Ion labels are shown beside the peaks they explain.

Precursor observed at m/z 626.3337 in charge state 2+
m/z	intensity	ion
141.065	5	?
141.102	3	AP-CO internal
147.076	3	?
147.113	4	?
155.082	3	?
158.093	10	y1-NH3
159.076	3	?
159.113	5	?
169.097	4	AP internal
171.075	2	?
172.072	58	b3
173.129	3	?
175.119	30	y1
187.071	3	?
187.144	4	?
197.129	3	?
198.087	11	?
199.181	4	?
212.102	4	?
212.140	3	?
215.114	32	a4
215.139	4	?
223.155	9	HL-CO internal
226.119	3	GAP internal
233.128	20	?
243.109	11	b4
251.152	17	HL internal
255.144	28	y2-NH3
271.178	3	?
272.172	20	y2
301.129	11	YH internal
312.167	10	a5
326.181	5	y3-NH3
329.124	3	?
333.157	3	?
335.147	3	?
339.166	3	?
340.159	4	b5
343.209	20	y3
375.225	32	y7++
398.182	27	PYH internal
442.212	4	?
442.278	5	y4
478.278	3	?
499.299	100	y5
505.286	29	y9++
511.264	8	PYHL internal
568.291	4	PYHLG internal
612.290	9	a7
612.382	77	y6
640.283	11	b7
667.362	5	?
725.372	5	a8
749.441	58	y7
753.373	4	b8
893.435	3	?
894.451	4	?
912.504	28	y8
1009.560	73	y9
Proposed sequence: GGGAPYHLGVAPR
Match confidence: 99%
Mods: none
Theoretical neutral mass: 1250.6520 Da
Matched intensity: 86%
Bond coverage: 10 of 12
Source protein: Alpha-mannosidase (MAN2B1, A0A3Q2L4I6)
Location: 872-884

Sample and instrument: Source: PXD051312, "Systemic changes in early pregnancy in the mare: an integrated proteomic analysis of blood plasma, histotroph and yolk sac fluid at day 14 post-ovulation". Species of origin: Equus caballus. For digestion, trypsin was used. The peptide ions were fragmented by HCD.